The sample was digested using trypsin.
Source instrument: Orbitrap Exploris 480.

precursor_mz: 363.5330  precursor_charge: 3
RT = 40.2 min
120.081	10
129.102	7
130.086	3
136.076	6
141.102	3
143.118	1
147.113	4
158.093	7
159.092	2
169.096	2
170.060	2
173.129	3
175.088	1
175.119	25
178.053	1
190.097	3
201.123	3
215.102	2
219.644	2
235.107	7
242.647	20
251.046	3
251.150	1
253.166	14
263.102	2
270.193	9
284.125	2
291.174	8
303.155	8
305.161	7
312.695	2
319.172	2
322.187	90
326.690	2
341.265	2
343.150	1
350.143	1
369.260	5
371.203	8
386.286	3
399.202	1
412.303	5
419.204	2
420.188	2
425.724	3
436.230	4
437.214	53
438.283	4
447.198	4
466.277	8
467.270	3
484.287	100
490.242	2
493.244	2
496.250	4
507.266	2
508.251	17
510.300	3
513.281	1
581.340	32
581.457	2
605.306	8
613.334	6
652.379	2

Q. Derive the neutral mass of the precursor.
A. 1087.577 Da, the result of (m/z minus 1.00728) times 3.

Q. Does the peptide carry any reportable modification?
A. Yes, this peptide carries deamidation on N7.

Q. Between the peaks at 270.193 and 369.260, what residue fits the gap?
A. Peak-to-peak difference 99.067; matches valine (V), residue mass 99.068.

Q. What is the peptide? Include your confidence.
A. LRVDPAN(+0.98)FR
Reliability: 0.99

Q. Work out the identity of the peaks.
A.
- 175.12: y1
- 322.19: y2
- 437.21: y3
- 508.25: y4
- 605.31: y5
- 303.16: y5++
- 270.19: b2
- 369.26: b3
- 484.29: b4
- 242.65: b4++
- 581.34: b5
- 291.17: b5++
- 652.38: b6
- 326.69: b6++
- 158.09: y1-NH3
- 305.16: y2-NH3
- 419.20: y3-H2O
- 420.19: y3-NH3
- 490.24: y4-H2O
- 253.17: b2-NH3
- 466.28: b4-H2O
- 341.27: a3
- 141.10: internal-PA-CO
- 169.10: internal-PA
- 215.10: internal-VD
- 235.11: internal-N(+0.98)F-CO
- 263.10: internal-N(+0.98)F
- 284.13: internal-DPA
- 371.20: internal-RVD
- 120.08: imm F